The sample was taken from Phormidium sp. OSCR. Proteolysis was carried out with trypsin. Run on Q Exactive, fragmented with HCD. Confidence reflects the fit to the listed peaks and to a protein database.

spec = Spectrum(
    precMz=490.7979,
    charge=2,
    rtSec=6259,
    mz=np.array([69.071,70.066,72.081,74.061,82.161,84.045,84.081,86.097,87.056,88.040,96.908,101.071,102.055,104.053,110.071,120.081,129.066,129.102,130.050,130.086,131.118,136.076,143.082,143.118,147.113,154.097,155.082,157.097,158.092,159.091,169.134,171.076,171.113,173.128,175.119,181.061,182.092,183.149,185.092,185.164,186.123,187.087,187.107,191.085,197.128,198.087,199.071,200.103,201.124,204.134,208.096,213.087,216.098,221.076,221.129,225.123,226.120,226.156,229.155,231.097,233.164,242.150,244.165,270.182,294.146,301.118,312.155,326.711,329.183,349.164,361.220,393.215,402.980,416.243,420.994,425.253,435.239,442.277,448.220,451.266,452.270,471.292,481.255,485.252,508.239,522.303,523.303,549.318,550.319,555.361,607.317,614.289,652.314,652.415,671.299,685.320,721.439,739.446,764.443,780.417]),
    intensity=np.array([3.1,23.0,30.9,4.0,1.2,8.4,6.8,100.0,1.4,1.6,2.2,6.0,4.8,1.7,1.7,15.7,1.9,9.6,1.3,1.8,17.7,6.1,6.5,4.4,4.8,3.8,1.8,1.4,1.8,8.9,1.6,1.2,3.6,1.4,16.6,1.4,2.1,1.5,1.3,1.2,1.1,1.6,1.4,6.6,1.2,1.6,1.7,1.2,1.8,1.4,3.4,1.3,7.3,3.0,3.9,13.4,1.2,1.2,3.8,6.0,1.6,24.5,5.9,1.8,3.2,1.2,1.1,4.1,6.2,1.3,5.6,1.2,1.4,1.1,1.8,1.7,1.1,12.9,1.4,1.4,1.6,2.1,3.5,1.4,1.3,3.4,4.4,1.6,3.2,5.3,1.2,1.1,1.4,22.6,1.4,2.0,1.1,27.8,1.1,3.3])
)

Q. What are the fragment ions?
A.
mz,ion
175.119,y1+ +R
442.277,y4+ +GPI
555.361,y5+ +L
652.415,y6+ +P
326.711,y6++
739.446,y7+ +S
242.150,b2+ +IQ
329.183,b3+ +S
158.092,y1-NH3+
425.253,y4-NH3+
721.439,y7-H2O+
361.220,y7-H2O++
225.123,b2-NH3+
312.155,b3-NH3+
143.118,LG-CO internal
155.082,GP internal
157.097,SP-CO internal
171.113,LG internal
185.092,SP internal
198.087,QS-H2O internal
216.098,QS internal
70.066,imm P
84.045,imm Q-NH3
86.097,imm L/I
101.071,imm Q

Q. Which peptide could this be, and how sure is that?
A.
1. IQSPLGPIR (very high, 99%)